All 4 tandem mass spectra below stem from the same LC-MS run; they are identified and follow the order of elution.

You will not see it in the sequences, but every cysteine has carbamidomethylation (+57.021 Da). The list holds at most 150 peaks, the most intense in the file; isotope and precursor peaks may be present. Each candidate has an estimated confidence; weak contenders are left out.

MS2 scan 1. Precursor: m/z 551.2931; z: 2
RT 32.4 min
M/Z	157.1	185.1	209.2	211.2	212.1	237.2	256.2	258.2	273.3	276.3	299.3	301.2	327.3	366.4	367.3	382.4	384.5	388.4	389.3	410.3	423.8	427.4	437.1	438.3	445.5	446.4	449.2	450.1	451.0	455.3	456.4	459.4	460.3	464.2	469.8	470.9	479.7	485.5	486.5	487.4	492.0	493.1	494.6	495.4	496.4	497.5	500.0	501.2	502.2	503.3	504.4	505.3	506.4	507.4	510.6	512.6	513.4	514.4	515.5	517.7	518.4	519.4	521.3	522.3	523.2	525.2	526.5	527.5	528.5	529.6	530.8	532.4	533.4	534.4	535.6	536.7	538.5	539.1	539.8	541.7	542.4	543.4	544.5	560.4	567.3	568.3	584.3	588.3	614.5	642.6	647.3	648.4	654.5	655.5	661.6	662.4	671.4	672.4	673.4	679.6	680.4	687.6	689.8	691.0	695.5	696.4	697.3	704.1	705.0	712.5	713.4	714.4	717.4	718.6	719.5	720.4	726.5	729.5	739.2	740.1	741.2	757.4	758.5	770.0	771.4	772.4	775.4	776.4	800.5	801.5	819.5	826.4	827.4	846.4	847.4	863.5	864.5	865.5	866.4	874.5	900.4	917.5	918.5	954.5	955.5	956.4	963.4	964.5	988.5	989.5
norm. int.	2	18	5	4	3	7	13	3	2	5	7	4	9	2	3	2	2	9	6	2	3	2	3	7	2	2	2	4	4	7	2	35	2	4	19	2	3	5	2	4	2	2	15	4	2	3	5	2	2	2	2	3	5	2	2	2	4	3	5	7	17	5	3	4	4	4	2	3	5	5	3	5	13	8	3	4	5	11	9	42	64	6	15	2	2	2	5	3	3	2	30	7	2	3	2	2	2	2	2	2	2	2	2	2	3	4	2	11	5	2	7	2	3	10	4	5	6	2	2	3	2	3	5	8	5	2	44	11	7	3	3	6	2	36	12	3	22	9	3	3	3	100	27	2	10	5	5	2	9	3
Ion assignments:
917.5: y8
542.4: p-H2O++
775.4: y6
846.4: y7
459.4: y8++
647.3: y5
918.5: y8 M+1
185.1: b2
518.4: y4
256.2: b3
847.4: y7 M+1
776.4: y6 M+1
955.5: b9
388.4: y6++
988.5: y9
327.3: b4
713.4: b7
648.4: y5 M+1
455.3: b5
438.3: b5-NH3
826.4: b8
519.4: y4 M+1
584.3: b6
956.4: b9 M+1
696.4: b7-NH3
900.4: y8-NH3
989.5: y9 M+1
757.4: y6-H2O
157.1: a2
827.4: b8 M+1
567.3: b6-NH3
456.4: b5 M+1
697.3: b7-NH3 M+1
714.4: b7 M+1
Match: LAAAQEEIEK
Certainty: 99%
Elemental formula: C47H80N12O18
Backbone bonds with an ion: 9 of 9

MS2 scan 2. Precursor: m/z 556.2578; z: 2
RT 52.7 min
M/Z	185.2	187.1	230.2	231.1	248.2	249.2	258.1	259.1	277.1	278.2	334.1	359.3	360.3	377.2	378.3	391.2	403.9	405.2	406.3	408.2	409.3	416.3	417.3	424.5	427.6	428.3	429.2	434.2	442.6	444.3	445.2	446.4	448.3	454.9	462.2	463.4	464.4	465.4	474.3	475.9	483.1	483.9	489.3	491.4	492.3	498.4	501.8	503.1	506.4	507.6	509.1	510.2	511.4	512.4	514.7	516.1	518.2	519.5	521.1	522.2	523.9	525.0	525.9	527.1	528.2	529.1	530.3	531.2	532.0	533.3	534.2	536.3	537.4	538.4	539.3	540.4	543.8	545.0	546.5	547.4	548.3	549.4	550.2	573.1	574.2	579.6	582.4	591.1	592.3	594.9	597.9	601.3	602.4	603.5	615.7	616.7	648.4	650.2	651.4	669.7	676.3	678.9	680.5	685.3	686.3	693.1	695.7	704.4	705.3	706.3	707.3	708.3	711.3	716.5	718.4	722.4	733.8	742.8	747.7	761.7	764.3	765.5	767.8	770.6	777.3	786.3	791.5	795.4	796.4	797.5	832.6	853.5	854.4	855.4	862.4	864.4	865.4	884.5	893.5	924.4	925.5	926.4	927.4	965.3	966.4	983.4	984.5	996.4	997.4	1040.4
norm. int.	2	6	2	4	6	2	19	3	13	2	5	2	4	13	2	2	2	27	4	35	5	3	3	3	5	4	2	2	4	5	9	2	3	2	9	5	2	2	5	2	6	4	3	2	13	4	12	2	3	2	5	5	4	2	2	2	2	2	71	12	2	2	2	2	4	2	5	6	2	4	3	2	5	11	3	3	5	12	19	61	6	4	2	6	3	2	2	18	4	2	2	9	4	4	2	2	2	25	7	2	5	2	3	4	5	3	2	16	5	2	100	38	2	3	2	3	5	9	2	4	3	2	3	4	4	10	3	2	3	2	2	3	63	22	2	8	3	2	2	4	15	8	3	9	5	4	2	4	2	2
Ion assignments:
707.3: y6
521.1: y4 or y9++
854.4: y7
547.4: p-H2O++
708.3: y6 M+1
408.2: y3
405.2: b4
650.2: y5
855.4: y7 M+1
258.1: b3
591.1: b6
704.4: b7
492.3: y8++
377.2: a4
462.2: b5
965.3: b9
864.4: b8
651.4: y5 M+1
248.2: y2
409.3: y3 M+1
705.3: b7 M+1
686.3: b7-H2O
406.3: b4 M+1
592.3: b6 M+1
231.1: y2-NH3
983.4: y8
865.4: b8 M+1
984.5: y8 M+1
Match: AGEFGEICTK
Certainty: 99%
Elemental formula: C47H74N12O17S
Backbone bonds with an ion: 8 of 9

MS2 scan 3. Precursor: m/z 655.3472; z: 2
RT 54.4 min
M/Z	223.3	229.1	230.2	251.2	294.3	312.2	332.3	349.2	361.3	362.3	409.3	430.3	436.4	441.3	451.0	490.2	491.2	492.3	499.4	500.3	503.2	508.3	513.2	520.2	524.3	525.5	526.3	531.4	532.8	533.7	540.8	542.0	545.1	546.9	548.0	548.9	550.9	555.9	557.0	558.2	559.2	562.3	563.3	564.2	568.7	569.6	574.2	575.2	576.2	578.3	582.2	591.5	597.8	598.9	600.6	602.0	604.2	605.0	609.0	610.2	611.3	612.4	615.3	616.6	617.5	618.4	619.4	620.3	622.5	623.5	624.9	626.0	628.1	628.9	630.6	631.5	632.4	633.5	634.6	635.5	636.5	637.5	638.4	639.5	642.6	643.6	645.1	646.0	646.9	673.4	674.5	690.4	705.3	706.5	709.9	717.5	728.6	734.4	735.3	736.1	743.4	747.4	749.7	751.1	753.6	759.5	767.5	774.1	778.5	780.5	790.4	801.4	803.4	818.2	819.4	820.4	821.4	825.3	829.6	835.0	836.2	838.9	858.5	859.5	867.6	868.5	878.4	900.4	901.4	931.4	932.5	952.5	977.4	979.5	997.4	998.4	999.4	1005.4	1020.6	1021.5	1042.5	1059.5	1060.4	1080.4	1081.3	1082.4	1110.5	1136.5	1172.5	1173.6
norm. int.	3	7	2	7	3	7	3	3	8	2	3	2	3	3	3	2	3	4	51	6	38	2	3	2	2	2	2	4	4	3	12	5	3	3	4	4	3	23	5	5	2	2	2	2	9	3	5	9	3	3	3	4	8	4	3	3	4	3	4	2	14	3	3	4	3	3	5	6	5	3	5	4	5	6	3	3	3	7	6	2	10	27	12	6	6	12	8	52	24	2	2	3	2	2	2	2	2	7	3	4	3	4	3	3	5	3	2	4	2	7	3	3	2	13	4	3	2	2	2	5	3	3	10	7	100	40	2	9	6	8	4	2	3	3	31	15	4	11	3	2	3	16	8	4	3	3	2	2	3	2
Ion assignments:
646.0: p-H2O++
1059.5: y9
818.2: y7
1060.4: y9 M+1
361.3: b3-H2O
251.2: b2
747.4: y6
819.4: y7 M+1
492.3: b4
1020.6: b9
490.2: y4
673.4: b6-H2O
Match: HLQIAQELSDR
Certainty: 90%
Elemental formula: C55H92N18O19
Backbone bonds with an ion: 5 of 10

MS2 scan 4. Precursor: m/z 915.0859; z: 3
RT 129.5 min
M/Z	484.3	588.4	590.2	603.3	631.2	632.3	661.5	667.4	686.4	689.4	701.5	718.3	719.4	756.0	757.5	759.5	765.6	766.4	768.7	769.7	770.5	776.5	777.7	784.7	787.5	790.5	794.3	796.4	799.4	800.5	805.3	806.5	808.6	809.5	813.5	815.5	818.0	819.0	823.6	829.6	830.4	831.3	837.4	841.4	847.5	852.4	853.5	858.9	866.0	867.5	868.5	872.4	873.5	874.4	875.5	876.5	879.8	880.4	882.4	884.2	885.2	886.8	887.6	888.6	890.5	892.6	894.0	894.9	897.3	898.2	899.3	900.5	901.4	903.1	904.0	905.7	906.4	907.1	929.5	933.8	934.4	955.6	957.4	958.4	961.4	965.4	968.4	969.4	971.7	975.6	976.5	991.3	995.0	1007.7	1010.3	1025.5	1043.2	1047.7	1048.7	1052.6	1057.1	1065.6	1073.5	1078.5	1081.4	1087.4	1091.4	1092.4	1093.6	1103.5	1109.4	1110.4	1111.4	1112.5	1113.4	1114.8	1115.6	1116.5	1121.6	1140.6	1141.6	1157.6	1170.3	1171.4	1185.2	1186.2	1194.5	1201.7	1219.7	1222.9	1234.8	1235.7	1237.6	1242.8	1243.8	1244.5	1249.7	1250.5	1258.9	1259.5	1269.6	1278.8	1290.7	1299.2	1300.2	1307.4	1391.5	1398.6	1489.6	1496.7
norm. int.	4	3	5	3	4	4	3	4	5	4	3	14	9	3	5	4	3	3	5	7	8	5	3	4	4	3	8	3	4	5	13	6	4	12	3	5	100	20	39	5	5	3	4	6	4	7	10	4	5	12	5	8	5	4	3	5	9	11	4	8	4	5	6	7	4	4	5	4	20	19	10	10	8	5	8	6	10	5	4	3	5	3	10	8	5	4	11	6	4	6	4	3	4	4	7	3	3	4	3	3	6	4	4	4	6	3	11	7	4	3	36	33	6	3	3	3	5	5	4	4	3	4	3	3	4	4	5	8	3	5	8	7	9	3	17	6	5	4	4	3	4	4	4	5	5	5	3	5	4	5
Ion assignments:
818.0: y15++
1109.4: b10
1243.8: y22++
718.3: y7
805.3: y8
867.5: y16++
968.4: y9
1091.4: b10-H2O
794.3: b7
1092.4: b10-H2O M+1
1010.3: b9
969.4: y9 M+1
590.2: y5
1307.4: b12
631.2: b6
Match: DAAPEFYDTVPTTGYFYSGANTEVK
Certainty: 99%
Elemental formula: C125H175N27O43
Backbone bonds with an ion: 10 of 24

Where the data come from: The origin of the sample is Magallana gigas. Gill mitochondria isolated; total proteins separated by 1D PAGE and in-gel trypsin digested (LTQ Orbitrap Classic), or phosphoproteins enriched with Pro-Q Diamond, short 1D PAGE cleanup, in-gel digestion, StageTips; C18 nanoLC, data-dependent CID MS/MS on LTQ Orbitrap Velos. The sample: material: gill mitochondria; extract: phosphoprotein-enriched mitochondrial proteins. Enzymatic digestion was performed using trypsin. Which fragmentation method? CID. The fragment scans are low resolution (about ±0.5 m/z).